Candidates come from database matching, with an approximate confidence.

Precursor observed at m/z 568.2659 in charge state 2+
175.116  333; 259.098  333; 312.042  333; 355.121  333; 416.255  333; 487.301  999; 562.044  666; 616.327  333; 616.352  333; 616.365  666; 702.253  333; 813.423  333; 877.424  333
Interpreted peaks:
mz,ion
175.116,y1
259.098,b2
355.121,b4-H2O
416.255,y4
487.301,y5
616.352,y6
702.253,b7-H2O
813.423,y9-CH4SO
877.424,y9
Top candidate: EEGGM[+15.9949]EAVAAR 99%
Precursor error: +17.3 ppm | Matched intensity: 65% | Neutral mass: 1134.517 Da | Order not fixed by the main ion series: G3-M5, V8-A10

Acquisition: Sample organism: Chlamydomonas reinhardtii. The sample was digested using trypsin. Recorded on TripleTOF 5600.